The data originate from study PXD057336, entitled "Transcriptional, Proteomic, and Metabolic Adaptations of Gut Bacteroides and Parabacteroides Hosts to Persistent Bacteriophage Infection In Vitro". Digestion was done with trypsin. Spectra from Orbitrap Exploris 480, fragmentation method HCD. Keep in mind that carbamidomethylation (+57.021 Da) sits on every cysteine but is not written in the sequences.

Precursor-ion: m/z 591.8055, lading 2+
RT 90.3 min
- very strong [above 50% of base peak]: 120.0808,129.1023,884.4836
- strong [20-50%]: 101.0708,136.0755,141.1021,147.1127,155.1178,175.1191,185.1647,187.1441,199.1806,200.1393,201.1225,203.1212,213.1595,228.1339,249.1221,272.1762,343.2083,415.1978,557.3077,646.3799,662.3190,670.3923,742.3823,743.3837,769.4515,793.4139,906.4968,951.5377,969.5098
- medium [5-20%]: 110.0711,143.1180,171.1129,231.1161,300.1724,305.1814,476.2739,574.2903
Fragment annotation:
- y1+, 147.11
- y3+, 305.18
- y6+, 646.38
- y7+, 793.41
- y8+, 906.50
- y1-H2O+, 129.10
- y2-H2O+, 200.14
- y2-NH3+, 201.12
- a2+, 249.12
- immonium F, 120.08
Peptide: EFLM[+15.9949]DILSAK
Estimated probability: 0.99
Modifications: oxidation on M4
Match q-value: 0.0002
Residues the ladder does not order: E1-F2, D5-L7, S8-A9
Likely interfering peptide: LWDVLVDPAR, 2+, precursor 592.33. Ions: y1+ 175.12, b2+ 300.17, y3+ 343.21, b3+ 415.20, y5+ 557.31, y6+ 670.39, y7+ 769.45, y8+ 884.48